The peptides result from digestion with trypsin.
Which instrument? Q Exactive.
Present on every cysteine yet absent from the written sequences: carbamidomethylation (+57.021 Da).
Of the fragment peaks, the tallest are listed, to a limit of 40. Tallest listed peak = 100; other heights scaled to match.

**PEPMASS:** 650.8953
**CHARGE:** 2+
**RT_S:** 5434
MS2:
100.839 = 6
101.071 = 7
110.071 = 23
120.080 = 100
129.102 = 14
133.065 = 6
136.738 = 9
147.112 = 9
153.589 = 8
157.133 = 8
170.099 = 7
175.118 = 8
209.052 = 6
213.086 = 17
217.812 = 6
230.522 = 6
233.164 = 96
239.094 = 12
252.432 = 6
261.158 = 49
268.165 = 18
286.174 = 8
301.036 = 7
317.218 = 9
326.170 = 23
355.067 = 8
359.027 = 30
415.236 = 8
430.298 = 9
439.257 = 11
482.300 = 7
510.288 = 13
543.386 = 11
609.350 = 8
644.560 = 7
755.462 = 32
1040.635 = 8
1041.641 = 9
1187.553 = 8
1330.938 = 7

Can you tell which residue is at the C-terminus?
K, lysine.

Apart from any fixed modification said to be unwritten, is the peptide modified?
No reportable modification.

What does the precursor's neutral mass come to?
Applying (m/z − 1.00728) × 2 yields 1299.776 Da.

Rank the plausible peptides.
FLATLPDILAVK
Est. probability: 0.99

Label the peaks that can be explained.
147.112 [y1]; 317.218 [y3]; 430.298 [y4]; 543.386 [y5]; 755.462 [y7]; 1040.635 [y10]; 261.158 [b2]; 129.102 [y1-18]; 415.236 [b4-18]; 233.164 [a2]; 213.086 [int. PD]; 268.165 [int. LAT-18]; 286.174 [int. LAT]; 326.170 [int. LPD]; 510.288 [int. PDILA]; 120.080 [imm F]; 1041.641 [y10 isotope]

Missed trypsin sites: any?
No missed cleavages.

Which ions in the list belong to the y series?
y1, y3, y4, y5, y7 and y10.